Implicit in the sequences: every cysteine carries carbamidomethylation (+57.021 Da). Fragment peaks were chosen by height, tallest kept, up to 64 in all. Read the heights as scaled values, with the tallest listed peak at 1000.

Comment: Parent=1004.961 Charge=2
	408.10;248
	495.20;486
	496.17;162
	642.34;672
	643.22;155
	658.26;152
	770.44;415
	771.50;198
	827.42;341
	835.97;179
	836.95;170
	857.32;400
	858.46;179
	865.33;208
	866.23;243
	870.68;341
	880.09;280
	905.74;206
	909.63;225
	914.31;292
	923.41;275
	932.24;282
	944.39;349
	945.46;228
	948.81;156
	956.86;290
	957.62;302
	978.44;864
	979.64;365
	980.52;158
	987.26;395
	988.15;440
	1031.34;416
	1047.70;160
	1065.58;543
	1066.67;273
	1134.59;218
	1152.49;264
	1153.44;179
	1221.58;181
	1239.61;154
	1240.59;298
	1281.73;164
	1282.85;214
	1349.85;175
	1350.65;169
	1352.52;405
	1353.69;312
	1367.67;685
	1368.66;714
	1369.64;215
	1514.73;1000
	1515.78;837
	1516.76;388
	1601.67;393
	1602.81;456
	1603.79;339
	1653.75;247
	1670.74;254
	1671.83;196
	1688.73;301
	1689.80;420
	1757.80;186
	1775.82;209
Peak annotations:
y4	408.10
y5	495.20
y5 M+1	496.17
y6	642.34
y6 M+1	643.22
y7	770.44
y7 M+1	771.50
y16++	827.42
y8	857.32
y8 M+1	858.46
b8	865.33
y9	944.39
y9 M+1	945.46
y18++	948.81
b9	978.44
b9 M+1	979.64
y10	1031.34
b10	1065.58
b10 M+1	1066.67
b11-H2O	1134.59
b11	1152.49
b11 M+1	1153.44
b12-H2O	1221.58
b12	1239.61
y12	1281.73
y13	1352.52
y13 M+1	1353.69
b13	1367.67
b13 M+1	1368.66
b14	1514.73
b14 M+1	1515.78
b15	1601.67
b15 M+1	1602.81
y16	1653.75
b16-H2O	1670.74
b16	1688.73
b17-H2O	1757.80
b17	1775.82
Likeliest peptide: LLEGEDAHLSSSQFSSSSQ - secure, 99%
Modifications: none
Molecular formula: C83H129N23O35
Monoisotopic mass: 2007.9021 Da
Bond coverage: 14 of 18
From protein: Keratin, type I cytoskeletal 14 (Krt14, Q61781)
Species: Mus musculus
Observed mass: 2007.907 Da
Specificity: one end was not made by the enzyme
Order not shown by the fragments: L2-E3, G4-D6, S18-Q19

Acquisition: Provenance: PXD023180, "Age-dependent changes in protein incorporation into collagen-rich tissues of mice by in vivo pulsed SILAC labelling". The sample was prepared from Mus musculus. Recorded for this sample: treatment: pulsed SILAC heavy lysine diet. Protein digestion was performed with trypsin. Peptides were fragmented with CID. Expect fragment mass errors of up to 0.5 m/z.